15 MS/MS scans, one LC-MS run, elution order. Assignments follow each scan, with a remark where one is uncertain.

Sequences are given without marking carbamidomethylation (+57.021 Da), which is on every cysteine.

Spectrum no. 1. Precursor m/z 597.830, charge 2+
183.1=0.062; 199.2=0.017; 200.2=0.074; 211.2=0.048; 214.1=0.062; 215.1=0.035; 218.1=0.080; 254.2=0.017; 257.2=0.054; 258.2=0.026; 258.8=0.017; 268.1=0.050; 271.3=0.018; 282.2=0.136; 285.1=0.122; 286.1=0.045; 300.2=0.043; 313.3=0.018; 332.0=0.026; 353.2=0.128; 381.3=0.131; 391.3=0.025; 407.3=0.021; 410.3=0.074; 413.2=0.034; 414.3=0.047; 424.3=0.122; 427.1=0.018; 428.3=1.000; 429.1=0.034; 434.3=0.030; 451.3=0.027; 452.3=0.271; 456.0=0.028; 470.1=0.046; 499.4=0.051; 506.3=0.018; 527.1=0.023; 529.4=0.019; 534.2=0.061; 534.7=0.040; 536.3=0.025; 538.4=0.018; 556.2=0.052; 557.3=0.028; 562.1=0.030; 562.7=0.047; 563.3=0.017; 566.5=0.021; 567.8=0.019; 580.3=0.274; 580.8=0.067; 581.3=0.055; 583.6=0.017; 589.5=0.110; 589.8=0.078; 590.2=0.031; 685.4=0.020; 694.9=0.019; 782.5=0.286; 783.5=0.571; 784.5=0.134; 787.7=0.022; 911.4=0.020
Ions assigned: y6 at 556.2, y7 +E at 685.4, y8 +P at 782.5, b3 +AAA at 214.1, b4 +A at 285.1, b5 +K at 413.2, y3-NH3 at 300.2, a4 at 257.2
Interpretation: AAAAKPEPAAAAR
Assignment confidence: 0.75

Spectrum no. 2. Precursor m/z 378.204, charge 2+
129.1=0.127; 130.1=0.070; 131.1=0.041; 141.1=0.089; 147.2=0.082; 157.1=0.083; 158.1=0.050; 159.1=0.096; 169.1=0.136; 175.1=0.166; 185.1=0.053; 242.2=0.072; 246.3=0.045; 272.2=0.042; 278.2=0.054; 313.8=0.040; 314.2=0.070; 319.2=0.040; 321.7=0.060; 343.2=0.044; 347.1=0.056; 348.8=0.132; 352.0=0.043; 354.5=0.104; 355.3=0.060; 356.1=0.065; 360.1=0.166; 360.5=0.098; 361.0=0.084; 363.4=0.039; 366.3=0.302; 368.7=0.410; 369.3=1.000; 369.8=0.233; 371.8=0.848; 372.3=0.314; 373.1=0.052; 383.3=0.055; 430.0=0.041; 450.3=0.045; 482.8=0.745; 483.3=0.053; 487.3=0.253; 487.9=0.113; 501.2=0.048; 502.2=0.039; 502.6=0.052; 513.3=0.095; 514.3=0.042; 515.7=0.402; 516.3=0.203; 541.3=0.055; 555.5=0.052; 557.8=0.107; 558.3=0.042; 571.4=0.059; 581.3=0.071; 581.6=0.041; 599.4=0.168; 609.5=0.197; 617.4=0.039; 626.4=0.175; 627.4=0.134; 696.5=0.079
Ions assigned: y1 +R at 175.1, y2 +P at 272.2, b6 at 581.3, y1-H2O at 157.1, parent-H2O^2 at 368.7
Interpretation: LSDAPPR
Assignment confidence: 0.30
Competing matches: LAPSDPR (0.25)

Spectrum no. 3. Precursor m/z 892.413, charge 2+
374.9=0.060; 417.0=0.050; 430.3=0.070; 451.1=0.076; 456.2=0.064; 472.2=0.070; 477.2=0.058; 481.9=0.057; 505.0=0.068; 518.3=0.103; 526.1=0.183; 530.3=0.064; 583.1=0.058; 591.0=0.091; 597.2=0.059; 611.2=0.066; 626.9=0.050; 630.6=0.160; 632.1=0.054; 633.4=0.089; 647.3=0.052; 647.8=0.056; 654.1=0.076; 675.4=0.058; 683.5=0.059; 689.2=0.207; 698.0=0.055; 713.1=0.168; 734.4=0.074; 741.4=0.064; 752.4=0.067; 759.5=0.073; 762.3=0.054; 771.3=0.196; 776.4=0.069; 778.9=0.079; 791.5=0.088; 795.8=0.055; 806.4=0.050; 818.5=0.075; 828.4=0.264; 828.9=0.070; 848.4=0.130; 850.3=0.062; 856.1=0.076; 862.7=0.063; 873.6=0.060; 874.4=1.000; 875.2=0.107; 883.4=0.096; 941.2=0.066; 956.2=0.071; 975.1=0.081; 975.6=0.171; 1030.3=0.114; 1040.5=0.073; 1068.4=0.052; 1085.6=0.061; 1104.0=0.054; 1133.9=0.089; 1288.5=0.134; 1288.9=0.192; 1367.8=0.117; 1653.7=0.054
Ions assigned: y6 at 647.3, y9 +GGL at 874.4, y10 +T at 975.6, y13 +GQQ at 1288.9, b14 at 1367.8, y11-H2O at 1085.6, b8-H2O at 791.5, b15^2 or y14^2 at 713.1, parent-H2O^2 at 883.4
Interpretation: SAEAHGQQTGGLTEGNAR
Assignment confidence: 0.90
Formula: C70H114N26O29; Share of listed intensity explained: 30%; Bonds covered: 5 of 17; Species: Prymnesium parvum; Order taken from the database: S1-H5, G6-Q8, G10-L12, T13-E14, G15-R18

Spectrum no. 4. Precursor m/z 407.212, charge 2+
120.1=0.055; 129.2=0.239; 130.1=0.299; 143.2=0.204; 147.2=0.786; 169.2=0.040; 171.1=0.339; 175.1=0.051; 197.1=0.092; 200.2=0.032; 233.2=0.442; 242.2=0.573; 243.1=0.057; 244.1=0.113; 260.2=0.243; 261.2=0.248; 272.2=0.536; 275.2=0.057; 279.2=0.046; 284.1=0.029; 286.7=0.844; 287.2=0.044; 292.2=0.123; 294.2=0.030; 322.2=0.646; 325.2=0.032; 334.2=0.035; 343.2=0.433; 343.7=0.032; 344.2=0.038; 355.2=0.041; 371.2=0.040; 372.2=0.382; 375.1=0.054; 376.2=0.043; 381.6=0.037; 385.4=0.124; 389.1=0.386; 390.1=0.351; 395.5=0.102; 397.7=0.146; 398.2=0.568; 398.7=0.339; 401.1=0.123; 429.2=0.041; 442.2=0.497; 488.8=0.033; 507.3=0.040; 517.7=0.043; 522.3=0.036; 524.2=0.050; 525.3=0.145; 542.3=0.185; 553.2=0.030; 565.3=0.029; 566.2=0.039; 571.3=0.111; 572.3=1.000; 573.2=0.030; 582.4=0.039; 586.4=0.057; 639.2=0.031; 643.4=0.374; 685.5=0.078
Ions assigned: y1 +R at 175.1, y2 +P at 272.2, y3 +L at 385.4, y4 +G at 442.2, y5 +E at 571.3, y6 +N at 685.5, y6^2 at 343.2, b2 +GA at 129.2, b4 +NE at 372.2, b5 +G at 429.2, b6 +L at 542.3, b4-NH3 at 355.2, b6-H2O at 524.2, b6-NH3 at 525.3, parent-H2O^2 at 398.2
Interpretation: GANEGLPR
Assignment confidence: 0.90
Formula: C33H56N12O12; Share of listed intensity explained: 28%; Bonds covered: 6 of 7; Species: Prymnesium parvum; Order taken from the database: G1-A2

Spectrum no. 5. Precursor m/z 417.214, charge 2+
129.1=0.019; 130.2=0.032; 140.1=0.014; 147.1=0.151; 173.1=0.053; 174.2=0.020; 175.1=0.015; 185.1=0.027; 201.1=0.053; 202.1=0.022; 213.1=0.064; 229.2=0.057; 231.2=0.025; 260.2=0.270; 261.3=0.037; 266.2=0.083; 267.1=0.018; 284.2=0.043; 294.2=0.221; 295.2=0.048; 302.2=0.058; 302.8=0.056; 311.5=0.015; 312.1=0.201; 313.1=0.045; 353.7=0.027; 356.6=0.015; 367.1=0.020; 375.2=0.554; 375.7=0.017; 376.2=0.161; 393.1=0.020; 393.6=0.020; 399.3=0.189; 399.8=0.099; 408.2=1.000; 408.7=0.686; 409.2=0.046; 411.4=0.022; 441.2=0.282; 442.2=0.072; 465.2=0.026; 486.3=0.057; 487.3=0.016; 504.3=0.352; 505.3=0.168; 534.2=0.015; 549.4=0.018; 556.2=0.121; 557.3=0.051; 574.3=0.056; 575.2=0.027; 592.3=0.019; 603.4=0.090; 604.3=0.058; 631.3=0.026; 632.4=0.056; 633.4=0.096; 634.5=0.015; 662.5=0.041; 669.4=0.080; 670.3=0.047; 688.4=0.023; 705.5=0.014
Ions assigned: y1 +K at 147.1, y2 +L at 260.2, y3 +D at 375.2, y4 +E at 504.3, y5 +E at 633.4, b2 +LS at 201.1, b5 +EED at 574.3, y1-NH3 at 130.2, y4-H2O at 486.3, b3-H2O at 312.1, b4-H2O at 441.2, b5-H2O at 556.2, a2 at 173.1, a3 at 302.2, parent-H2O^2 at 408.2, b4-H2O 13C at 442.2, b5-H2O 13C at 557.3, b5 13C at 575.2, y5 13C at 634.5
Interpretation: LSEEDLK
Assignment confidence: 0.75
Competing matches: ELSEDLK (0.10)

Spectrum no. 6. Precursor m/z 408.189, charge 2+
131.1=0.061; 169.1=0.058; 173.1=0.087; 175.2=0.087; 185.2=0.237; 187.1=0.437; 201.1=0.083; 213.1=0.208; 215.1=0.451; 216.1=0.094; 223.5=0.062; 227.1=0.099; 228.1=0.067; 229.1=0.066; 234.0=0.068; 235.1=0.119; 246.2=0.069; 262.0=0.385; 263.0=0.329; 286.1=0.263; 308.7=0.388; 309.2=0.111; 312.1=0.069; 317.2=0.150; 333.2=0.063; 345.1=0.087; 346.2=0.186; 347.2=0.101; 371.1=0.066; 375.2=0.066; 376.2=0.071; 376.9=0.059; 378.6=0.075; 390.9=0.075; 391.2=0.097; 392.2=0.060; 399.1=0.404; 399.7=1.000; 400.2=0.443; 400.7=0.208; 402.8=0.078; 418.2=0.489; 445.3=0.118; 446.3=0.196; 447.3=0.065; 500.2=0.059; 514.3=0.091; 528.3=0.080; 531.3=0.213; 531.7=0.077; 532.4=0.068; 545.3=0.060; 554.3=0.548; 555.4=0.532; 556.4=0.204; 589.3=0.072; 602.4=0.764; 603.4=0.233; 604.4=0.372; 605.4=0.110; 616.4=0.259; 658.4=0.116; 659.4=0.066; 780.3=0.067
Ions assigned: no assignments
Interpretation: unknown

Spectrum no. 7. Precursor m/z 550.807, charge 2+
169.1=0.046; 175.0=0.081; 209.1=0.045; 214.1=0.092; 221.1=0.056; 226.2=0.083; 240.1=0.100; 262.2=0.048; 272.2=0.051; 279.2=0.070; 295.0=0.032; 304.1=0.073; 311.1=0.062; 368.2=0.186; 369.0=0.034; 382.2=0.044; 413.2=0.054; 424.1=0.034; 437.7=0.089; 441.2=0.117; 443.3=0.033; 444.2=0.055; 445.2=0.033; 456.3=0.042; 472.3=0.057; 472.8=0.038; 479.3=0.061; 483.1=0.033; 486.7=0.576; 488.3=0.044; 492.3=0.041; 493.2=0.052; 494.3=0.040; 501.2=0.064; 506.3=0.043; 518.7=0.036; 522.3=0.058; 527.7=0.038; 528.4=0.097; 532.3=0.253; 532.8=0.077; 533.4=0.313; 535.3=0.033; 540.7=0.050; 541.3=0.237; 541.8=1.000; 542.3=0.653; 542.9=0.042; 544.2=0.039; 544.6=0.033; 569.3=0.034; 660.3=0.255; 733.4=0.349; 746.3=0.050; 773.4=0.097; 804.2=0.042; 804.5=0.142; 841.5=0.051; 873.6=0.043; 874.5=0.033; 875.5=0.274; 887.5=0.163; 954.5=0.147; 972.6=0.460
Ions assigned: y7 at 733.4, y8 +A at 804.5, y9 +A at 875.5, y10 +P at 972.6, y10^2 at 486.7, b2 +KP at 226.2, b4 +AA at 368.2, b9 at 841.5, b10 +L at 954.5, y5-NH3 at 532.3, b2-NH3 at 209.1, b3-H2O at 279.2, b6-NH3 at 535.3, parent-H2O^2 at 541.8
Interpretation: KPAAPSMASLK
Assignment confidence: 0.90
Formula: C48H85N13O14S; Share of listed intensity explained: 48%; Bonds covered: 6 of 10; Species: Prymnesium parvum; Order taken from the database: P5-S9

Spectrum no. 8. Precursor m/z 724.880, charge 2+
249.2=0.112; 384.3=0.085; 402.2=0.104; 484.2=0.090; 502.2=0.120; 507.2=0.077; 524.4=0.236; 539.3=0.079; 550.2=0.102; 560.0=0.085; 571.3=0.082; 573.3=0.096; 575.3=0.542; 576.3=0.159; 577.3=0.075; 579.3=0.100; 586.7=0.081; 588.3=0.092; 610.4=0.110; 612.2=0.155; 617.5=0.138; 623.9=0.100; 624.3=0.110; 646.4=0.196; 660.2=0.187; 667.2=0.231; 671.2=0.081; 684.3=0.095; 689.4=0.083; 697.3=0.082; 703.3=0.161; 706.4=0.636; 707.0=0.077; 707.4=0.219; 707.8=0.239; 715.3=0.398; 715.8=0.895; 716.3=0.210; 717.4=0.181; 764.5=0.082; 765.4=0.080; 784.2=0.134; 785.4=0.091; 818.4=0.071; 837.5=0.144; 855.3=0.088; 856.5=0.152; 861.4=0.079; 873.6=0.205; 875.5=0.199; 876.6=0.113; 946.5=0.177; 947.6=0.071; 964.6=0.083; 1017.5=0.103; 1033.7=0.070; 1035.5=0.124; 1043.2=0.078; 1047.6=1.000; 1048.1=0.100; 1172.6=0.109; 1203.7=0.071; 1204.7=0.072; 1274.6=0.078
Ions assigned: no assignments
Interpretation: unknown

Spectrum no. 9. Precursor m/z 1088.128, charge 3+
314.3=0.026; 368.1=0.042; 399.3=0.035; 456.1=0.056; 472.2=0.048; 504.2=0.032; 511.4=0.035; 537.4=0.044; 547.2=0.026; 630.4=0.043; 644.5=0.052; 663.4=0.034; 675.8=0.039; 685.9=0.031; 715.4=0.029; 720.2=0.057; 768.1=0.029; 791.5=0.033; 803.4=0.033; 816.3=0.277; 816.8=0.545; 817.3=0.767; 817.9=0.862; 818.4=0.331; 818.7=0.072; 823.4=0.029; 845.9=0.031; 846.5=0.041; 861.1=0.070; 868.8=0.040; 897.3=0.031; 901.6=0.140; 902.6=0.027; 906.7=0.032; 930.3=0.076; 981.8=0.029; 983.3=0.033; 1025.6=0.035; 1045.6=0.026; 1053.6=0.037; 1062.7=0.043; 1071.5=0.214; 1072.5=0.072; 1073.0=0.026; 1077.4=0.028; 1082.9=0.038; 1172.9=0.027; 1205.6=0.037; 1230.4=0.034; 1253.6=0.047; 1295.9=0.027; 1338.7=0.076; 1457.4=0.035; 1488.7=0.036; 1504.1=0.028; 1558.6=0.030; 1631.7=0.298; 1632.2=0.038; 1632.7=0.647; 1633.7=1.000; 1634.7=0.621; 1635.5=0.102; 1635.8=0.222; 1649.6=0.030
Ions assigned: no assignments
Interpretation: unidentified

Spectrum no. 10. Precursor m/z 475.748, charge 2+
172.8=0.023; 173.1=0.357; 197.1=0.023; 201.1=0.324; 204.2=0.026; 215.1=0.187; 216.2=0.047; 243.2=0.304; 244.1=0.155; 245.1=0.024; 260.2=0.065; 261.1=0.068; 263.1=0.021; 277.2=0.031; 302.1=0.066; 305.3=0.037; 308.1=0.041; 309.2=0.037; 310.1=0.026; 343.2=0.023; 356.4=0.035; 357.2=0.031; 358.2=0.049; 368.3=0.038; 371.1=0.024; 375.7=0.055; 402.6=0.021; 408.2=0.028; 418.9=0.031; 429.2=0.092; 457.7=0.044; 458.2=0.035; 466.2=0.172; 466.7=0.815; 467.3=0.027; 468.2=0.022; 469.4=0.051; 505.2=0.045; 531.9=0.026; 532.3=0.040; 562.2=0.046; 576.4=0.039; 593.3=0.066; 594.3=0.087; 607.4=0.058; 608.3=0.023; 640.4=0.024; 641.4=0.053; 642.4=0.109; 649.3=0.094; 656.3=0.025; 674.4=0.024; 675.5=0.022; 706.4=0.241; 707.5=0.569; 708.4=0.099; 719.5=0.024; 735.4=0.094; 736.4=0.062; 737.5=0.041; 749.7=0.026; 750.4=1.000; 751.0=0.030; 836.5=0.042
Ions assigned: no assignments
Interpretation: no peptide assigned

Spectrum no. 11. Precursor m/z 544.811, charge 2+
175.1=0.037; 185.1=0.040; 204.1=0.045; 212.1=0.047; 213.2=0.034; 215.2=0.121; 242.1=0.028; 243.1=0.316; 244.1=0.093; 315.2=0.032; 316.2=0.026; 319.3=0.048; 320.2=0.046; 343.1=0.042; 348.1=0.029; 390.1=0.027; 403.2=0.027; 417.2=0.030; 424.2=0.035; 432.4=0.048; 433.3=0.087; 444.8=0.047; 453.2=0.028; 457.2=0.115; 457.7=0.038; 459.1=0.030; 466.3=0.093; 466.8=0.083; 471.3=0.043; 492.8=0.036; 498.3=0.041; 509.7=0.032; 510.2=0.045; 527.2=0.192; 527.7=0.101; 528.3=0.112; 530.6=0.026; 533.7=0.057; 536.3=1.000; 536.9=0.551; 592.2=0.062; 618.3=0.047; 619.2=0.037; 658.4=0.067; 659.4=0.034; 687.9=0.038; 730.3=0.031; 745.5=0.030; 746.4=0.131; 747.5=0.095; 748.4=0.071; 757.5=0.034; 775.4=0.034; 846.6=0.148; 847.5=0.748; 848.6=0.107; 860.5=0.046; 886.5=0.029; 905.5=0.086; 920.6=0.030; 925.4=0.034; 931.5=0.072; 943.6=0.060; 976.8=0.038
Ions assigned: no assignments
Interpretation: unassigned

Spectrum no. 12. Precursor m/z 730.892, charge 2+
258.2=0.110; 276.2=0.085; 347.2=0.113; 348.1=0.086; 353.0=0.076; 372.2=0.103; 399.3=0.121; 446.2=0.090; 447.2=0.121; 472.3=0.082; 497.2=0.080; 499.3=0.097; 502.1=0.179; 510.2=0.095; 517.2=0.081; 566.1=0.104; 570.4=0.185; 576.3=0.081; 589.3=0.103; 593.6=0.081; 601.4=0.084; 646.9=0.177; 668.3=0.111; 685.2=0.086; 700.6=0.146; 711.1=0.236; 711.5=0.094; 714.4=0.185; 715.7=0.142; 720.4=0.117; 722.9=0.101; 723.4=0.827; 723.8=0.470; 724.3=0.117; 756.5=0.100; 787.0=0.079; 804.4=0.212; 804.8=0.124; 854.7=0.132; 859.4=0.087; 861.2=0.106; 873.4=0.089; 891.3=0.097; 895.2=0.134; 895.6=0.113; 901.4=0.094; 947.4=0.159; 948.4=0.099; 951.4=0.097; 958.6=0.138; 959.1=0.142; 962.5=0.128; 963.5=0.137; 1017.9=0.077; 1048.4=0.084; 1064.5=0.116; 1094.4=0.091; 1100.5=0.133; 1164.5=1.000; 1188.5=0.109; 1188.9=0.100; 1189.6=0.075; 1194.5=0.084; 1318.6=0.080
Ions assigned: y3 +SLK at 347.2, y8 at 804.4, b5 at 570.4
Interpretation: VDELLSTGEVASLK
Assignment confidence: 0.70

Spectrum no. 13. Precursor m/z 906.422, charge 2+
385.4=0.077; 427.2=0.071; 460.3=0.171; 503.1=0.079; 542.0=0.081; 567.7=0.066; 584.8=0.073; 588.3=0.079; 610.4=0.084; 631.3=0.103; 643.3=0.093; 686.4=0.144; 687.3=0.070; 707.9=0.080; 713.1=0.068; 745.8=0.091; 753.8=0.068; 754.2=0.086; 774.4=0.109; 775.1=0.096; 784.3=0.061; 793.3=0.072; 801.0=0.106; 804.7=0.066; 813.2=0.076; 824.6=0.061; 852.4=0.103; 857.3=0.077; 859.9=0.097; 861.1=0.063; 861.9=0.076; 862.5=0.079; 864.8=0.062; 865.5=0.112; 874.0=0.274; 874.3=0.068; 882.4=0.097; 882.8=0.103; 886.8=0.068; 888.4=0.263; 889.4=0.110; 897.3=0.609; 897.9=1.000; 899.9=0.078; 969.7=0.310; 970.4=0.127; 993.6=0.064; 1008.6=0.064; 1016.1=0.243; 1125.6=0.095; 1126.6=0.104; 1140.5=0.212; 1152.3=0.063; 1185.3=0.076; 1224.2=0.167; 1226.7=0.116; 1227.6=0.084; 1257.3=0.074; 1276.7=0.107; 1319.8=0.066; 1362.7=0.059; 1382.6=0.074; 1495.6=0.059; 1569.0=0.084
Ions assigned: no assignments
Interpretation: no confident match

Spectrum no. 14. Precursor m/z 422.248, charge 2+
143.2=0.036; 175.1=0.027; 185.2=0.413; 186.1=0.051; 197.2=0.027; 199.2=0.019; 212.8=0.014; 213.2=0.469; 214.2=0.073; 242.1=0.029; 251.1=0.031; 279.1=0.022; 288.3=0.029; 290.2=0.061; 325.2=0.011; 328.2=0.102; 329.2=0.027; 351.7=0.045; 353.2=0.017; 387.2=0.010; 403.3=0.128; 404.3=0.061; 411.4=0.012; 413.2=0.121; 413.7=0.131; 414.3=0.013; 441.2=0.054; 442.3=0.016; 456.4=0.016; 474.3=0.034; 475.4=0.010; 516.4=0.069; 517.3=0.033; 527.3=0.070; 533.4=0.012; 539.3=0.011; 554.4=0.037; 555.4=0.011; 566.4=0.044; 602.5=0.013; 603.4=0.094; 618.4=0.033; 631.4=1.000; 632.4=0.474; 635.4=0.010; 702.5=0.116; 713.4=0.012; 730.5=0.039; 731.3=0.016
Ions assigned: y1 +R at 175.1, y2 +D at 290.2, y3 +L at 403.3, y4 +L at 516.4, y5 +D at 631.4, y6 +V at 730.5, b2 +LV at 213.2, b3 +D at 328.2, b4 +L at 441.2, b5 +L at 554.4, a2 at 185.2, parent-H2O^2 at 413.2, b4 13C at 442.3, b5 13C at 555.4, y5 13C at 632.4, y6 13C at 731.3
Interpretation: LVDLLDR
Assignment confidence: 0.80
Competing matches: LVDLDLR (0.10)

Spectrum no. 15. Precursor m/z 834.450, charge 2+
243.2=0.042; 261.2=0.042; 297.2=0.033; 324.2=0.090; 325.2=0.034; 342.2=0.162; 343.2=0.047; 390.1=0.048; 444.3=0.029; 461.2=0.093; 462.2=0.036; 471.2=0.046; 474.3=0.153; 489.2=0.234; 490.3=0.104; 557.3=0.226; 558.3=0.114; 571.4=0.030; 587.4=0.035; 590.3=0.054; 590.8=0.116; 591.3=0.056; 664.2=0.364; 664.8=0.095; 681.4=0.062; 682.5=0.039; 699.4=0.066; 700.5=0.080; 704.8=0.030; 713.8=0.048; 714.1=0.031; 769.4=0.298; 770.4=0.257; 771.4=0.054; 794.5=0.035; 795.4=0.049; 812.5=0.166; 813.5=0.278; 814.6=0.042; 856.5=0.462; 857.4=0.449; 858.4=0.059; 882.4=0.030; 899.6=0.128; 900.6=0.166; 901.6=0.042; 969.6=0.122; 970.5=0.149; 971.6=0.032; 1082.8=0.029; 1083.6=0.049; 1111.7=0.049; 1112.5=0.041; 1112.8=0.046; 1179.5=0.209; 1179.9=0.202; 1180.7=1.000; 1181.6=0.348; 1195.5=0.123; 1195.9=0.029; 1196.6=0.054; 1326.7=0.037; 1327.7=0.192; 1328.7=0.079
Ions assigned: no assignments
Interpretation: no confident match

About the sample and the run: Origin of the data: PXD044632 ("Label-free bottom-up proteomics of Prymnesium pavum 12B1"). Species sampled: Prymnesium parvum. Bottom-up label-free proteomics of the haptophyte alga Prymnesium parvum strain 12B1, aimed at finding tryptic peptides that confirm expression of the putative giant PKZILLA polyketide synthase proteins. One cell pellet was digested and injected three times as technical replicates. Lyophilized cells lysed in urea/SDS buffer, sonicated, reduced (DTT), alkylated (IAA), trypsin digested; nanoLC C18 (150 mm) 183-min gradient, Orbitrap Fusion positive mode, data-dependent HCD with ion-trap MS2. The sample: strain: 12B1; material: lyophilized cell pellet; extract: tryptic peptides (urea/SDS lysate). Peptides were generated by digestion with trypsin. Spectra from Orbitrap Fusion, fragmentation method CID. Fragment masses are of low resolution, good to about 0.5 m/z.